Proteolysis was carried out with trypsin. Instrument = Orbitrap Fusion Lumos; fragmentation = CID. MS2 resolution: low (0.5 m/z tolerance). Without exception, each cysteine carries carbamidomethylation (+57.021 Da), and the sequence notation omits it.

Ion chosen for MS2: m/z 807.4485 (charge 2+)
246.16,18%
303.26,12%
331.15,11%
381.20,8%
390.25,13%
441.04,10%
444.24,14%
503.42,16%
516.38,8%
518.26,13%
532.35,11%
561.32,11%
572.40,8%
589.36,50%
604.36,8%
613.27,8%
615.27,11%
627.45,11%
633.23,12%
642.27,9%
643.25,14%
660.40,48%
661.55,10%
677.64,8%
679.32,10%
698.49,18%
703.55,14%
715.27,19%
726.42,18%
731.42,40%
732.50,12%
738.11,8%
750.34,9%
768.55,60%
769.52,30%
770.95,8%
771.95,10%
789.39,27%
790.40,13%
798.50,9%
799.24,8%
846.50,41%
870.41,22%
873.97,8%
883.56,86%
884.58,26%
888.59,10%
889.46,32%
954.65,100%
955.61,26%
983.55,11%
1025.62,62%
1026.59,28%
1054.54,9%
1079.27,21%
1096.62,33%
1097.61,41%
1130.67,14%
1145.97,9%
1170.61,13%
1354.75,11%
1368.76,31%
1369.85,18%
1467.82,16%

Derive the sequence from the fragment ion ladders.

Precursor m/z 807.4485, charge 2+, neutral mass 1612.882 Da.

The y-ion series, read from the C-terminus, with a start of 19.018 (water plus a proton):
y 331.15: +312.13 = tentatively R + R
y 444.24: +113.09 = L/I
y 768.55: +324.31 = an unassigned stretch
y 883.56: +115.01 = D
y 954.65: +71.09 = A
y 1025.62: +70.97 = A
y 1096.62: +71.00 = A
Subtract the last y ion from the whole peptide (MH+): 517.27 = an unassigned stretch

The b series is read from the N-terminus and starts from a proton (1.007):
b 390.25: +389.24 = an unassigned stretch
b 518.26: +128.01 = K/Q
b 589.36: +71.10 = A
b 660.40: +71.04 = A
b 731.42: +71.02 = A
b 846.50: +115.08 = D
b 1170.61: +324.11 = an unassigned stretch
b 1354.75: +184.14 = tentatively A + L/I, or P + S, order unknown
b 1467.82: +113.07 = L/I
What remains between the final b ion and the whole peptide (MH+, less water)? 128.06 = K/Q

Across the two ladders, b 1354.75 to the complement of y 331.15: 71.00 = A

Reading, N- to C-terminus: {389.24}(K/Q)AAAD{324.11}LAL(K/Q) (unresolved stretches are given as masses). I and L are not distinguished.

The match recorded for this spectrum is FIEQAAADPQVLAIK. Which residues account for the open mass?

389.24: FIE, 389.195 by calculation
324.11: PQV, 324.180 by calculation
Total: 1612.882 Da calculated, 1612.882 Da from the precursor.

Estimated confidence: very high
Peak labels:
331.15	y3
444.24	y4
768.55	y7
883.56	y8
954.65	y9
1025.62	y10
1096.62	y11
613.27	y12^2
677.64	y13^2
390.25	b3
518.26	b4
589.36	b5
660.40	b6
731.42	b7
846.50	b8
1170.61	b11
1354.75	b13
1467.82	b14
572.40	b5-NH3
1054.54	b10-NH3
561.32	a5
798.50	parent-H2O^2
799.24	parent-NH3^2
661.55	b6 M+1
732.50	b7 M+1
769.52	y7 M+1
884.58	y8 M+1
955.61	y9 M+1
1026.59	y10 M+1